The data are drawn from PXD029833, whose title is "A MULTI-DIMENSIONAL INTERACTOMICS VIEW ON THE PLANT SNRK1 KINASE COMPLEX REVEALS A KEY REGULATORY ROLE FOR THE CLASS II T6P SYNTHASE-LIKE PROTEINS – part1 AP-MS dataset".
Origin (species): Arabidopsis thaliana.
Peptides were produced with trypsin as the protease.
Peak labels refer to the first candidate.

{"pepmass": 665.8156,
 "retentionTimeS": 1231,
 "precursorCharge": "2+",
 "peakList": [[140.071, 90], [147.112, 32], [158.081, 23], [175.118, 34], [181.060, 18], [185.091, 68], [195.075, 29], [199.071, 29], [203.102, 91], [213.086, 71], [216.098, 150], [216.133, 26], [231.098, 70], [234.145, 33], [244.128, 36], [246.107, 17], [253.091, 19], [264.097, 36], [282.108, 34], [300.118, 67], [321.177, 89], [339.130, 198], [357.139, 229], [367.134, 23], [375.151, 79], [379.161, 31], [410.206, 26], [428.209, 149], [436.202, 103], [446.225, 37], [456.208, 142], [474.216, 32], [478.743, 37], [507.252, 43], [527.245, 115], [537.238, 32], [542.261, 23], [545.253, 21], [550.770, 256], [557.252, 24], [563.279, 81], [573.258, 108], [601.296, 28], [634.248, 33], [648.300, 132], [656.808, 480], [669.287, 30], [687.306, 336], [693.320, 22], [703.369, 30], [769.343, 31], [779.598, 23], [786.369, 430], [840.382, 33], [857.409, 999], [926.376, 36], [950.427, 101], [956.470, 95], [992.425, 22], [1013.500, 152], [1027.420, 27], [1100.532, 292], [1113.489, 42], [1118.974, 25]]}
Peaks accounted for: y1 +K = 147.11; y2 +S = 234.15; y3 +S = 321.18; y4 +D = 436.20; y5 +H = 573.26; y6 +N = 687.31; y7 +V = 786.37; y8 +A = 857.41; y9 +V = 956.47; y9²⁺ = 478.74; y10 +G = 1013.50; y10²⁺ = 507.25; y11 +S = 1100.53; y11²⁺ = 550.77; y12²⁺ +T = 601.30; b2 +ET = 231.10; b4 +SG = 375.15; b5 +V = 474.22; b6 +A = 545.25; y2-H2O = 216.13; y6-H2O = 669.29; y7-NH3 = 769.34; y8-NH3 = 840.38; y11-NH3²⁺ = 542.26; b2-H2O = 213.09; b3-H2O = 300.12; b4-H2O = 357.14; b5-H2O = 456.21; b6-H2O = 527.25; a2 = 203.10; a5 = 446.23; precursor-H2O²⁺ = 656.81; internal SGV = 244.13; internal TSG = 246.11; internal HD = 253.09; internal NHD = 367.13
Interpretation: ETSGVAVNHDSSK (99%)
Modified residues: none; Formula: C53H87N17O23; Precursor mass error: +0.4 ppm; Intensity explained: 75%; Backbone bonds with an ion: 12 of 12; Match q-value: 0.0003; Precursor neutral mass: 1329.617 Da; Order not fixed by the main ion series: none
Apparently also in the isolation window: SQYYSHGSGSQK [z=2] - b2 = 216.10; b3 = 379.16; y6 = 563.28; y9 = 950.43; y10 = 1113.49